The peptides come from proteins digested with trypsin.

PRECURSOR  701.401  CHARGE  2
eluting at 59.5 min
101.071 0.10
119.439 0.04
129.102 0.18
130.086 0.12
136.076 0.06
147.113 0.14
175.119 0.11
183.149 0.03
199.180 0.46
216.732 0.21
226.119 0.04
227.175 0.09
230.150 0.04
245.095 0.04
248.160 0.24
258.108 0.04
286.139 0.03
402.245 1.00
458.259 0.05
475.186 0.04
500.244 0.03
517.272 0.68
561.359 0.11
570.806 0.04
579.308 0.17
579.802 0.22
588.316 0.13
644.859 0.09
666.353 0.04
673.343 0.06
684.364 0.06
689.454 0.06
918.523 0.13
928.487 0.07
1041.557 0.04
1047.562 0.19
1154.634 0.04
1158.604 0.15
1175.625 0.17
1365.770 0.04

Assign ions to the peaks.
| m/z | ion |
|---|---|
| 147.113 | y1 |
| 248.160 | y2 |
| 561.359 | y5 |
| 689.454 | y6 |
| 918.523 | y8 |
| 1047.562 | y9 |
| 1175.625 | y10 |
| 588.316 | y10²⁺ |
| 644.859 | y11²⁺ |
| 227.175 | b2 |
| 1041.557 | b9 |
| 1154.634 | b10 |
| 129.102 | y1-H2O |
| 130.086 | y1-NH3 |
| 230.150 | y2-H2O |
| 1158.604 | y10-NH3 |
| 579.308 | y10-H2O²⁺ |
| 579.802 | y10-NH3²⁺ |
| 199.180 | a2 |
| 258.108 | QE internal |
| 101.071 | imm Q |

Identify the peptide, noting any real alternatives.
LIQENDKSLITK
ID confidence: 0.99
Could also be: n/a

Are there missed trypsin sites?
Yes, 1: after K7.

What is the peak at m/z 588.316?
Ion: y10²⁺. m/z: 588.316. Corresponds to the last 10 residues (QENDKSLITK), charge 2+.

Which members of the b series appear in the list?
b2, b9 and b10.

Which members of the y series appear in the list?
y1, y2, y5, y6, y8, y9, y10 and y11.